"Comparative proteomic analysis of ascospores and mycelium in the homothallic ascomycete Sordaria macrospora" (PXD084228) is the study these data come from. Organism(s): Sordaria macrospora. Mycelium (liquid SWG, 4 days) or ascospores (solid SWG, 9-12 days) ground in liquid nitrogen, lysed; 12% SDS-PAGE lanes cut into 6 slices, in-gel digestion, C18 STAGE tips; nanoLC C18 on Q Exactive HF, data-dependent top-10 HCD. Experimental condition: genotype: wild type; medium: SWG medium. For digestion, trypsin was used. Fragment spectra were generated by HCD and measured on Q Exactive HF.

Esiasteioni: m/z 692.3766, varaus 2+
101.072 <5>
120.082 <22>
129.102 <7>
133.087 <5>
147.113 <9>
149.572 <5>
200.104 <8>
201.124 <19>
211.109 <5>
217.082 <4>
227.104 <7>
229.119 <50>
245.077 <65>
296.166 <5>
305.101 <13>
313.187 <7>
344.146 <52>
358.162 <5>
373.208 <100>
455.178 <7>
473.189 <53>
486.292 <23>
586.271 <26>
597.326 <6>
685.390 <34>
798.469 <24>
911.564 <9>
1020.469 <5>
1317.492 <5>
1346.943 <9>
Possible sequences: {"[+27.9949]-SLDELLAQLPEK": "probable, 90%"}
Calculated mass: 1382.7293 Da | Precursor mass error: +6.7 ppm | Intensity explained: 88% | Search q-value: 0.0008 | Source protein: Alpha-aminoadipate reductase (SMACR_01210, A0A8S8ZNX2) | Taxon: Sordaria macrospora | Residues whose order the peaks leave open: S1-L2, A7-Q8, P10-E11
Identified fragments: y3 373.208; int DE 245.077; b4 473.189; b3 344.146; b2 229.119; y6 685.390; b5 586.271; y7 798.469; y4 486.292; a2 201.124; y1 147.113; y8 911.564; int AQ 200.104; int PE 227.104; y1-H2O 129.102; b4-H2O 455.178; int LAQ 313.187; y5-NH3 597.326; int LDE 358.162; b2-H2O 211.109; imm(Q) 101.072; int DE-CO 217.082